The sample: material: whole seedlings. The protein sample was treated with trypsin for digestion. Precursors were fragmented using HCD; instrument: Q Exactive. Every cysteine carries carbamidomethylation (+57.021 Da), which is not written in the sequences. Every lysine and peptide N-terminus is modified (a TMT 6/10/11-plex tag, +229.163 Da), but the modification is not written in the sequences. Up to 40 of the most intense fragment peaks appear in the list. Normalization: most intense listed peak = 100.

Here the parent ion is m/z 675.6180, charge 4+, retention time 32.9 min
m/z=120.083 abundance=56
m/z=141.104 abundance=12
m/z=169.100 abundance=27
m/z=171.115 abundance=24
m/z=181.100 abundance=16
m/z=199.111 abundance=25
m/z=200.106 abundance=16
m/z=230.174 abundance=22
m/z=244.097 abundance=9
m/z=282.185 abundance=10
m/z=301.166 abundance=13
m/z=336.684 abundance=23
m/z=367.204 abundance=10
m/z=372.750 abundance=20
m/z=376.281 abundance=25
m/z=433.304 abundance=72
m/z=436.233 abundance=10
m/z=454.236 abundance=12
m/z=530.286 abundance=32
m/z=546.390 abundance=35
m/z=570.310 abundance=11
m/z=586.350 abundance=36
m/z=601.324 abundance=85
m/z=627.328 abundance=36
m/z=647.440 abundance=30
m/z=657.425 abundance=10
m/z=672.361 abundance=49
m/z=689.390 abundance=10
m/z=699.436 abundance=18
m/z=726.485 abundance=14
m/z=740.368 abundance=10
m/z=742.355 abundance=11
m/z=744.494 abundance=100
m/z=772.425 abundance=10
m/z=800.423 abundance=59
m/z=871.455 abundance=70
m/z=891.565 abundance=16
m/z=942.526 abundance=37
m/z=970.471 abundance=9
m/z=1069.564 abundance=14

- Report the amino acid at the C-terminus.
  Lysine, symbol K.

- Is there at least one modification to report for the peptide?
  No modification to report.

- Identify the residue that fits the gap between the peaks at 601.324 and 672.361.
  Observed 71.037, residue mass 71.037, matched to alanine (A).

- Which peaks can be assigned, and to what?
  376.281 (y1) | 433.304 (y2) | 546.390 (y3) | 647.440 (y4) | 744.494 (y5) | 372.750 (y5++) | 891.565 (y6) | 530.286 (b4) | 601.324 (b5) | 672.361 (b6) | 800.423 (b7) | 871.455 (b8) | 1069.564 (b10) | 726.485 (y5-H2O) | 772.425 (a7) | 141.104 (int. AP-CO) | 169.100 (int. AP) | 171.115 (int. IG) | 181.100 (int. PT-H2O) | 199.111 (int. PT) | 200.106 (int. AQ) | 282.185 (int. PAI) | 367.204 (int. APTP) | 454.236 (int. PAIGD) | 120.083 (F immonium) | 230.174 (tag ion)

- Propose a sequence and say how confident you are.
  DGGAAAQAPTPAIGDSAQFPTLGK (0.90)

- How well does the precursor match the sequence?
  Calculated m/z: 675.6156; error: +3.6 ppm.

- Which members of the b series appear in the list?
  b4, b5, b6, b7, b8 and b10.